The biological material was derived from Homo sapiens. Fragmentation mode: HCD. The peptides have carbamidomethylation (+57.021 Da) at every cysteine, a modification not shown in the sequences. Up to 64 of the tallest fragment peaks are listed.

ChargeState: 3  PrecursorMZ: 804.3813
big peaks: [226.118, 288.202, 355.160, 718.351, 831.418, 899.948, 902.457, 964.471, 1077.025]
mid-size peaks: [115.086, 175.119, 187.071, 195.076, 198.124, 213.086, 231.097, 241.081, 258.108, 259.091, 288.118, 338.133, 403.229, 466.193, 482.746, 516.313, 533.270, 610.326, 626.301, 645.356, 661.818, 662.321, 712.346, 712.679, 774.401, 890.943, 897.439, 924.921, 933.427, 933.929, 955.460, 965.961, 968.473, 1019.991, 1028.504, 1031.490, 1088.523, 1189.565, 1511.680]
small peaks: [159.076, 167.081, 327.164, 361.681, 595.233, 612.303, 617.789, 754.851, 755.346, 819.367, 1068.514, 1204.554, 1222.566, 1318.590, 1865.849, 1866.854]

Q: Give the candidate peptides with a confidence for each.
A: EEPQEPNRLETGEAGEELDLR
How sure: 99%

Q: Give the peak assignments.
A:
159.076,internal-TG
175.119,y1
187.071,internal-GE
198.124,internal-PQ-CO
226.118,internal-PQ
231.097,a2
241.081,b2-H2O
258.108,internal-QE
259.091,b2
288.118,internal-ETG
288.202,y2
338.133,b3-H2O
355.160,internal-EPQ
403.229,y3
466.193,b4-H2O
516.313,y4
595.233,b5-H2O
610.326,internal-PNRLE
645.356,y5
718.351,y19+++
755.346,b13++
774.401,y6
819.367,b15++
831.418,y7
890.943,y16-H2O++
899.948,y16++
902.457,y8
955.460,y17-H2O++
964.471,y17++
1019.991,y18-NH3++
1028.504,y18++
1031.490,y9
1068.514,y19-NH3++
1077.025,y19++
1088.523,y10
1189.565,y11
1204.554,b10-H2O
1222.566,b10